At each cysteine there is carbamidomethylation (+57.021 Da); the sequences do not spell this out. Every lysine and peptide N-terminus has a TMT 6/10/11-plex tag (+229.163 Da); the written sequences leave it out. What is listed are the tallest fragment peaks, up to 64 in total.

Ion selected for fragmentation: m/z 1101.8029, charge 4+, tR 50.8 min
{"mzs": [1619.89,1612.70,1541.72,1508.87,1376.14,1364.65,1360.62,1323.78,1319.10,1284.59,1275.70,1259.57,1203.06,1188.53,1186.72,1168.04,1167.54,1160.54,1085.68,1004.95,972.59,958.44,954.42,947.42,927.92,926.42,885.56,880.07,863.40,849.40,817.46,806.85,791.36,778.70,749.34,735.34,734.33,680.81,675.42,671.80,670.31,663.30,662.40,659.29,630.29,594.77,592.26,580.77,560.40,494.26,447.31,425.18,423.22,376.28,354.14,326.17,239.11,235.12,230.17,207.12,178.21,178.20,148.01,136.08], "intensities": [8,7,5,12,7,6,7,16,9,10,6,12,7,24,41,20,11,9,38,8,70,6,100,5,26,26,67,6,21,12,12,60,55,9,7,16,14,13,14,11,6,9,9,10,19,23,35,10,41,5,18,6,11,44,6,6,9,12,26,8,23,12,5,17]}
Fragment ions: Imm-Y at 136.08; int PH-CO at 207.12; tag ion at 230.17; int PH at 235.12; int TH at 239.11; int PLD at 326.17; int THD at 354.14; y1 at 376.28; int PPLD at 423.22; int ATHD at 425.18; y2 at 447.31; int PPLDA at 494.26; y3 at 560.40; b3 at 592.26; b9^2 at 594.77; b10^2 at 630.29; int PHATHD at 659.29; y10^2 at 662.40; b4 at 663.30; b17^3 at 670.31; b11-H2O^2 at 671.80; y4 at 675.42; b11^2 at 680.81; b5 at 734.33; b12^2 at 749.34; b20^3 at 778.70; b6 at 791.36; b13^2 at 806.85; b14^2 at 863.40; y6 at 885.56; a7 at 926.42; b15^2 at 927.92; b16-H2O^2 at 947.42; b7 at 954.42; y7 at 972.59; b17^2 at 1004.95; y8 at 1085.68; a9 at 1160.54; b20^2 at 1167.54; b20^2 13C at 1168.04; y9 at 1186.72; b9 at 1188.53; b21^2 at 1203.06; b10 at 1259.57; y22^2 at 1275.70; b22^2 at 1284.59; b23-H2O^2 at 1319.10; y10 at 1323.78; b11 at 1360.62; y12 at 1508.87; b13 at 1612.70; y13-NH3 at 1619.89
Proposed peptide: CSDAAGYPHATHDLEGPPLDAYSIQGQHTISPLDLAK (99%)
Mods: only the fixed ones | Elemental formula: C188[13C]8H301N49[15N]2O62S | Calculated mass: 4403.1898 Da | Intensity explained: 90% | From protein: Poly(rC)-binding protein 1 (Pcbp1, P60335) | Organism: Mus musculus | Measured neutral mass: 4403.182 Da

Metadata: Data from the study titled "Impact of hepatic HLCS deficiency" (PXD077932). In terms of species, the sample is from Mus musculus. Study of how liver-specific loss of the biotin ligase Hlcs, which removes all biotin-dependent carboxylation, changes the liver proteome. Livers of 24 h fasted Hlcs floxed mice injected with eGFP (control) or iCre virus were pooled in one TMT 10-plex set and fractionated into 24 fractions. Experimental condition: run type: fraction series; material: liver; genotype: Hlcs floxed; time: 24 h fasted; tmt mix: eGFP-injected control and iCre-injected Hlcs liver knockout; fraction: 1. Peptides were generated by digestion with trypsin. For these measurements the instrument was Orbitrap Fusion Lumos and fragmentation was done by HCD.